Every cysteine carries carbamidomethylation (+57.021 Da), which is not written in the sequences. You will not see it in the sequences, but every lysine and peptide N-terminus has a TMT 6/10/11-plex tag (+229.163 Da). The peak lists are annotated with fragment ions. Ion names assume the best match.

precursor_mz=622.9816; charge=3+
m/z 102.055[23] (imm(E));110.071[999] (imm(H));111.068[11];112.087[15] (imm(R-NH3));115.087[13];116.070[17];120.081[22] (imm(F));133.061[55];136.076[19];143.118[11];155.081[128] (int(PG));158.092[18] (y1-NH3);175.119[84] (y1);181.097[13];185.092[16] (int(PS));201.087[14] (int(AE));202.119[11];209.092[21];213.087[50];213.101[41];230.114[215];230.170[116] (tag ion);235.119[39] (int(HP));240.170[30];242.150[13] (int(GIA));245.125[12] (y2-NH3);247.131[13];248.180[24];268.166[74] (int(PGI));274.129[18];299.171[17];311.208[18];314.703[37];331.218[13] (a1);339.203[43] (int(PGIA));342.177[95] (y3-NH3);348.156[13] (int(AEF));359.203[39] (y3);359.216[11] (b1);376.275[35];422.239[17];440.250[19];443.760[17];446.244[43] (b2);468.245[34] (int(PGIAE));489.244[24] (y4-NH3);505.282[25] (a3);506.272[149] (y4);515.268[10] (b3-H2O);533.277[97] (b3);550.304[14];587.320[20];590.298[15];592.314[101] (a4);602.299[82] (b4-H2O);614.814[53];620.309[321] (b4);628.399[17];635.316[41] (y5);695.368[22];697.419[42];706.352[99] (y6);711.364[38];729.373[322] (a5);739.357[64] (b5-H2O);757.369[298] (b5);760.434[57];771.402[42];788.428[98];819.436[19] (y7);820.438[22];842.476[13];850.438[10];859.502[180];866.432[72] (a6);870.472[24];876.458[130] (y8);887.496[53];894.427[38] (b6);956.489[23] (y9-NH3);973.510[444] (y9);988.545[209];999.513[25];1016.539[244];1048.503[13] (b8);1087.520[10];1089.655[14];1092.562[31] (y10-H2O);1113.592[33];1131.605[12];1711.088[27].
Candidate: ESSSHHPGIAEFPSR 99%
Calculated monoisotopic mass: 1865.9223 Da
Matched intensity: 68%
Backbone bonds with an ion: 13 of 14
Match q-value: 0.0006
Organism: Homo sapiens
Observed mass: 1865.923 Da

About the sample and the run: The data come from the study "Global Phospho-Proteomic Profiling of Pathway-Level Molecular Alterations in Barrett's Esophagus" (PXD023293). The origin of the sample is Homo sapiens. The sample: material: esophageal biopsy; multiplexed: Barrett's esophagus, paired adjacent normal and non-Barrett's control biopsies. Cleavage enzyme: trypsin. The data come from Q Exactive HF-X. Processing: isotope clusters collapsed and converted to charge 1; other peaks left as measured.